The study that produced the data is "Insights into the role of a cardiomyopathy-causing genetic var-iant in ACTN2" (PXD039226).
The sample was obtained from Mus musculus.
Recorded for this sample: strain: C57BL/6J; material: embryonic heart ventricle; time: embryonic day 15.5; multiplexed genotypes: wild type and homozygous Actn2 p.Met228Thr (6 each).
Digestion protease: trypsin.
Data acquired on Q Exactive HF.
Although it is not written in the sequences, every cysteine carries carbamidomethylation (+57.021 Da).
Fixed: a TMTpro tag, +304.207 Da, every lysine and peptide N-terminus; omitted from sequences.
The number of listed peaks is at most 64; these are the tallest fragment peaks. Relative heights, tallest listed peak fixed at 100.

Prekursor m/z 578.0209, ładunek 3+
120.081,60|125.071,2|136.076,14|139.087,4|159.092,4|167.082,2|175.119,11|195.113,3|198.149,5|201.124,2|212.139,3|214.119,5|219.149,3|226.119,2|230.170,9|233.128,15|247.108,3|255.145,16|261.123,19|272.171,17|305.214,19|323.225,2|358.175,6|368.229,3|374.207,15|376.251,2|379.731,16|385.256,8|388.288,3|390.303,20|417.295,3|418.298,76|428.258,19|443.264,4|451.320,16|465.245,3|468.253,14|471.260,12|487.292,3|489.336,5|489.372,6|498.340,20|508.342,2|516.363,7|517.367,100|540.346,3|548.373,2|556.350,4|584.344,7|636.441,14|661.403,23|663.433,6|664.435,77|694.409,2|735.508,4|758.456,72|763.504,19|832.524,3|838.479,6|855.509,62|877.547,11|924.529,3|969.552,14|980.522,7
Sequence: LVFVNPPYLLPR
Reliability: near certain, 99%
Formula: C79[13C]7H135N17[15N]2O18; Matched intensity: 86%; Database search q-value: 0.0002; Protein match: Cullin-associated NEDD8-dissociated protein 2 (Cand2, Q6ZQ73); Residues: 962-973; Protein's organism: Mus musculus; Precursor neutral mass: 1731.041 Da; Order not shown by the fragments: none
Annotation: 120.081 imm F | 136.076 imm Y | 175.119 y1 | 195.113 int. PP | 214.119 int. VN | 233.128 int. PY-CO | 255.145 y2-NH3 | 261.123 int. PY | 272.171 y2 | 305.214 whole tag | 358.175 int. PPY | 368.229 y3-NH3 | 374.207 int. PYL | 379.731 y6++ | 385.256 y3 | 390.303 a1 | 418.298 b1 | 428.258 y7++ | 471.260 int. PPYL | 487.292 int. PYLL | 489.372 a2 | 498.340 y4 | 517.367 b2 | 584.344 int. PPYLL | 636.441 a3 | 661.403 y5 | 664.435 b3 | 735.508 a4 | 758.456 y6 | 763.504 b4 | 838.479 y7-NH3 | 855.509 y7 | 877.547 b5 | 969.552 y8